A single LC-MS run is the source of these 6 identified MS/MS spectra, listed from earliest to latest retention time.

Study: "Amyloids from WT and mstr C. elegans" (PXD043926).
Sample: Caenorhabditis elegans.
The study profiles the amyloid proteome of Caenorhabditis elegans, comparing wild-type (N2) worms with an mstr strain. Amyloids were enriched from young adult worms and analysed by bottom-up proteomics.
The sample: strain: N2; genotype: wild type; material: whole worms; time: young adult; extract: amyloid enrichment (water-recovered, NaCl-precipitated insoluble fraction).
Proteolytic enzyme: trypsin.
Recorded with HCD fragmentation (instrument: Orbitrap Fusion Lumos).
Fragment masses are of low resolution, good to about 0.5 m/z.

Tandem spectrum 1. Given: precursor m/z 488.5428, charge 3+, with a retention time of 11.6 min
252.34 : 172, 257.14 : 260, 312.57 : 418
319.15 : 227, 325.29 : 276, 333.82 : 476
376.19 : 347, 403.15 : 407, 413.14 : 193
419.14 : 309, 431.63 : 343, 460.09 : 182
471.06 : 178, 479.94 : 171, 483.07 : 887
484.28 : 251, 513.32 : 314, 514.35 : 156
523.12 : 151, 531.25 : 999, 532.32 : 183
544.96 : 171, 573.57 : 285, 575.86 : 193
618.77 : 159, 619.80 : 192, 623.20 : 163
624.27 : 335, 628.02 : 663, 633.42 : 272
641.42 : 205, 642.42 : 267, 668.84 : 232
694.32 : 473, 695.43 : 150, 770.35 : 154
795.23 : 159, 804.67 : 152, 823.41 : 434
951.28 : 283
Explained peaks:
257.14: y4^2 or b4-H2O^2
319.15: y2
376.19: y3
403.15: b3
513.32: y4
531.25: b4 or y8^2
544.96: b8^2
573.57: b9^2
641.42: y5
694.32: b5
695.43: b5+i
770.35: y6
823.41: b6
951.28: b7
Rank 1: MRDQYEQHGHY (99%)
Theoretical neutral mass: 1462.6048 Da; Bonds covered: 6 of 10; Organism: Caenorhabditis elegans; Precursor neutral mass: 1462.607 Da; Order not shown by the fragments: M1-D3, Q4-Y5, H10-Y11

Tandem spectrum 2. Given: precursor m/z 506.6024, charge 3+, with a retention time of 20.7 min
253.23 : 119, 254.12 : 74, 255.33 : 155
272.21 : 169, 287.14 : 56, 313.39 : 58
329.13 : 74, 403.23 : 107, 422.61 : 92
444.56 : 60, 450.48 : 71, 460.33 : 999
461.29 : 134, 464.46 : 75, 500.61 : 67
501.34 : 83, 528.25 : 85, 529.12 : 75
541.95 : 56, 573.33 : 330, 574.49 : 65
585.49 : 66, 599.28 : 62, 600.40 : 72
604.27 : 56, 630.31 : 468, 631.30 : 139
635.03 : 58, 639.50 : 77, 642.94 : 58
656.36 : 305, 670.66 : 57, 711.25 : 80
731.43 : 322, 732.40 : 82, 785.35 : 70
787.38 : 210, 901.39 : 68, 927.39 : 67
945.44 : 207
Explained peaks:
272.21: y2
287.14: y5^2
403.23: y3
460.33: y4 or y9^2
528.25: b5
573.33: y5
574.49: y5+i
599.28: b6
630.31: y6
631.30: y6+i
656.36: b7
731.43: y7
732.40: y7+i
787.38: b8
901.39: y9-H2O
945.44: b10
Rank 1: KLASQAGMTGIGMPR (99%)
Theoretical neutral mass: 1516.7854 Da; Bonds covered: 8 of 14; Organism: Caenorhabditis elegans; Precursor neutral mass: 1516.785 Da; Order not shown by the fragments: K1-Q5, I11-G12, P14-R15

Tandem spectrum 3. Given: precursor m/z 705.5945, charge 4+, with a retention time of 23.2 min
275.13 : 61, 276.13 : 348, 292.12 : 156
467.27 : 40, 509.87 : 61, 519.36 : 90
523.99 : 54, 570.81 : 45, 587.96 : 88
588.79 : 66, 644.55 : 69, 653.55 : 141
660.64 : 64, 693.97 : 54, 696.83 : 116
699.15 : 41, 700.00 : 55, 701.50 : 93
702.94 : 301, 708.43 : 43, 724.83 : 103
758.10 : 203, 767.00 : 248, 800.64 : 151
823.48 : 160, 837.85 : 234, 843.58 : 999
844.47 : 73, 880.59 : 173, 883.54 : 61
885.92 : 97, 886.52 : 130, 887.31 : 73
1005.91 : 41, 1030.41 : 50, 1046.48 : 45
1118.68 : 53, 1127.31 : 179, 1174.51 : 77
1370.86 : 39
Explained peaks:
276.13: y2
292.12: b2
467.27: b7^2
519.36: y5
587.96: b9^2
653.55: y11^2
693.97: y12-H2O^2
701.50: precursor-H2O^4
702.94: y12^2
708.43: b11^2
724.83: y18^3
767.00: y13^2
800.64: y20^3
823.48: y14^2
843.58: y21^3
886.52: y22^3 or b14^2
1030.41: y9-NH3
1046.48: b8
1127.31: y19-H2O^2
1174.51: b9
Rank 1: YQEQVRELQLQVEEEQRN[+0.9840]GADTR (90%)
Theoretical neutral mass: 2818.3482 Da; Bonds covered: 11 of 22; Organism: Caenorhabditis elegans; Precursor neutral mass: 2818.349 Da; Order not shown by the fragments: Y1-Q2, Q4-V5, R6-E7, E13-N18, G19-D21, T22-R23

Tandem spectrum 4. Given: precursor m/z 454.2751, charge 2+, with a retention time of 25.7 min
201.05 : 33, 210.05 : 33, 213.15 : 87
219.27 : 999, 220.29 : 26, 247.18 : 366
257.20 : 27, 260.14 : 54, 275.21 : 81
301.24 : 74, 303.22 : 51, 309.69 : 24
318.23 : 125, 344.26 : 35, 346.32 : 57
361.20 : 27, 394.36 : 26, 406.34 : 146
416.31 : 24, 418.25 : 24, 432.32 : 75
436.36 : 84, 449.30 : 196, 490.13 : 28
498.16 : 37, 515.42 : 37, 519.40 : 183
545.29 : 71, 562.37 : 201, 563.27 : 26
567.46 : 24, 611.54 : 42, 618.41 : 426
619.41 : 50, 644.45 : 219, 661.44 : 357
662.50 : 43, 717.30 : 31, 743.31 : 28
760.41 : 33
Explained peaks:
219.27: a2
247.18: b2
301.24: y2-NH3
318.23: y2 or a3
346.32: b3
432.32: y3-NH3
449.30: y3
545.29: y4-NH3
562.37: y4
563.27: y4+i
644.45: y5-NH3
661.44: y5
662.50: y5+i
760.41: y6
Rank 1: FVVLMK[+43.0058]K (90%)
Theoretical neutral mass: 906.5361 Da; Bonds covered: 4 of 6; Organism: Caenorhabditis elegans; Precursor neutral mass: 906.536 Da; Order not shown by the fragments: M5-K7

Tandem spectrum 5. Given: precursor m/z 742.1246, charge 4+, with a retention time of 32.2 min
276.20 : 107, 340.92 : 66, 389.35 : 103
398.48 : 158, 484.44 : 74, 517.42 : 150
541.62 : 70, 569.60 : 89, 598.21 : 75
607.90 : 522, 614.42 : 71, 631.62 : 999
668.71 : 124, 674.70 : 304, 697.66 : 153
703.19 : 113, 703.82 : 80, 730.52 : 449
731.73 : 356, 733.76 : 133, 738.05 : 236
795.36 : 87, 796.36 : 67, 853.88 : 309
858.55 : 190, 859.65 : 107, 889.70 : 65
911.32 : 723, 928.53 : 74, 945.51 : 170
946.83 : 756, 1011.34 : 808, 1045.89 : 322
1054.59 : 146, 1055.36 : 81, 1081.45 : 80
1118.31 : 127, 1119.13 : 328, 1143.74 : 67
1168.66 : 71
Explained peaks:
276.20: y2
340.92: b6^2
389.35: y3
398.48: b7^2
484.44: b9^2
517.42: y4
569.60: b15^3
607.90: b16^3
614.42: y5-NH3
631.62: b17^3 or y5
668.71: b12^2 or b18-H2O^3
674.70: b18^3
730.52: y6
738.05: precursor-H2O^4
795.36: b7
853.88: b15^2
858.55: y7
859.65: y7+i
911.32: b16^2
928.53: y8-NH3
945.51: y8
946.83: b17^2
1011.34: b18^2
1054.59: b19^2
1143.74: y20^2
Rank 1: GRLHSEN[+0.9840]GDLVRQLEDAESQVNQLTR (90%)
Theoretical neutral mass: 2964.4649 Da; Bonds covered: 12 of 25; Organism: Caenorhabditis elegans; Precursor neutral mass: 2964.469 Da; Order not shown by the fragments: G1-E6, G8-D9, L10-E15, V21-N22, T25-R26

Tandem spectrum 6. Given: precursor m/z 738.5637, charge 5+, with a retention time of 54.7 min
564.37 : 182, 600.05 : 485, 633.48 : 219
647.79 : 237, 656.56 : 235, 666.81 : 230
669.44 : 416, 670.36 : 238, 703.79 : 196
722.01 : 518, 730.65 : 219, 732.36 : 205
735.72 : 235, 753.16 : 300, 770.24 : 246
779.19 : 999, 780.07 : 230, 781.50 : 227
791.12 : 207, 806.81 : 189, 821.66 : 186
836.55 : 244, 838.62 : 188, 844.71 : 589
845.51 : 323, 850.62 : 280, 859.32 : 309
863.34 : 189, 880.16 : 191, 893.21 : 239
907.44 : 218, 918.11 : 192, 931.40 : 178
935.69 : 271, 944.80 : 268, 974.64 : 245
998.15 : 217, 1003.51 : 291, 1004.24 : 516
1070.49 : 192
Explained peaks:
600.05: y9^2
656.56: y10^2
669.44: y5
670.36: y5+i
722.01: y11^2
779.19: y12^2
844.71: y13^2
907.44: y7
944.80: b17^2
1070.49: y26^3
Rank 1: SSSFATVSMIYRESLNNLMNMLYQTHPHFIR picked at isotope +1 (95%)
Theoretical neutral mass: 3686.7796 Da; Bonds covered: 9 of 30; Organism: Caenorhabditis elegans; Precursor neutral mass: 3687.782 Da (M+1 peak); Order not shown by the fragments: S1-A5, T6-N17, Y23-Q24, T25-H26, P27-R31